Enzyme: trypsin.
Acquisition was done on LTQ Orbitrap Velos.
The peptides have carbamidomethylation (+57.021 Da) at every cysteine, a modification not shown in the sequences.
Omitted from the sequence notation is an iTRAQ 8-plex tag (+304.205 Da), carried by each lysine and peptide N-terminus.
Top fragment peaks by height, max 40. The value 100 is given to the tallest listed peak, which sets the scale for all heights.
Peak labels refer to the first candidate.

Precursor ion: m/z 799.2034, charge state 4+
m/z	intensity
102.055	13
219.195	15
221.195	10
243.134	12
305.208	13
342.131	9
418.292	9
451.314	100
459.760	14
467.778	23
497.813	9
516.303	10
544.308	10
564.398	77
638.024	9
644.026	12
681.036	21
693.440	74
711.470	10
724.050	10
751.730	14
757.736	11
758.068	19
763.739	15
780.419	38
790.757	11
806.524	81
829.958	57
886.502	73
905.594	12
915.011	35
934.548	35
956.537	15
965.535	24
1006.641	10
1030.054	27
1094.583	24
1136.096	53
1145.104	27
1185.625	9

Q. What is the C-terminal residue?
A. It is lysine (K).

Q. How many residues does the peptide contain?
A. A total of 20 residues.

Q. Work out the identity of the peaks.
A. 451.314 (y1) | 806.524 (y4) | 564.398 (y2) | 693.440 (y3) | 886.502 (b10²⁺) | 829.958 (b9²⁺) | 1136.096 (y18²⁺) | 780.419 (b8²⁺) | 915.011 (b11²⁺) | 1030.054 (b13²⁺) | 1145.104 (b15²⁺) | 965.535 (b12²⁺) | 1094.583 (b14²⁺) | 956.537 (b12-H2O²⁺) | 305.208 (cleaved tag) | 102.055 (imm(E)) | 905.594 (y5) | 243.134 (LE internal) | 1006.641 (y6) | 1185.625 (b16-H2O²⁺) | 497.813 (b3²⁺)

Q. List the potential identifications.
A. KWAFGVM(+15.99)DVLGTEETVLEIK
ID confidence: confident, 99%